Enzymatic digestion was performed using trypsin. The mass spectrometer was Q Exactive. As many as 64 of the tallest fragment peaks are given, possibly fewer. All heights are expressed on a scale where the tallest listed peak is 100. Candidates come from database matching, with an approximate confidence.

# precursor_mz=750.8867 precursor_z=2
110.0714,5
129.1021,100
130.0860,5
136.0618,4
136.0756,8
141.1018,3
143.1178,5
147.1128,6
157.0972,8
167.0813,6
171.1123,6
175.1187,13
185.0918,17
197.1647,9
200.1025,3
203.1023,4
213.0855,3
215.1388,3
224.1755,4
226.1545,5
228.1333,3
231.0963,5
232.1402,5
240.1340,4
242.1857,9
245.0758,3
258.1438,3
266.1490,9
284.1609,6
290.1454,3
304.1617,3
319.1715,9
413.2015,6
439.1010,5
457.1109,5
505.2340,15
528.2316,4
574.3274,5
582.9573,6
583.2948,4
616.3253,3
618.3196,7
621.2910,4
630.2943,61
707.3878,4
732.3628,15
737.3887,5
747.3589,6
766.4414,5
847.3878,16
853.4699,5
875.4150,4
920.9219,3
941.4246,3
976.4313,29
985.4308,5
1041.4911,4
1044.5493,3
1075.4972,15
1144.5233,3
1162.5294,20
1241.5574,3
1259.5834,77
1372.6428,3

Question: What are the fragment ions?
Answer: 143.1178 internal LG-CO; 157.0972 internal PS-CO; 167.0813 internal PS-H2O; 171.1123 internal LG; 175.1187 y_1; 185.0918 internal PS; 224.1755 b_2-H2O; 228.1333 internal NL; 242.1857 b_2; 245.0758 internal ED; 266.1490 internal PSV-H2O; 284.1609 internal PSV; 319.1715 y_3; 413.2015 internal PSVE; 505.2340 y_5; 528.2316 internal PSVED; 583.2948 b_11-NH3²⁺; 618.3196 y_6; 621.2910 y_12-H2O²⁺; 630.2943 y_12²⁺; 732.3628 y_7; 847.3878 y_8; 976.4313 y_9; 1075.4972 y_10; 1144.5233 y_11-H2O; 1162.5294 y_11; 1259.5834 y_12

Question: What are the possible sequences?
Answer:
#1 KIPSVEDNLGEGSR, 99%

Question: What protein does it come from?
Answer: Tankyrase 1 binding protein 1 (TNKS1BP1, F7E0V9, Macaca mulatta), residues 1003 to 1016; the same sequence is also encoded elsewhere (other genes: 1).

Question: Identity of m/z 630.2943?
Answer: Ion: y_12²⁺. m/z: 630.2943. Corresponds to the last 12 residues (PSVEDNLGEGSR), charge 2+.

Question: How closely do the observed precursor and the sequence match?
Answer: Since the calculated m/z is 750.8863, the error works out to +0.6 ppm.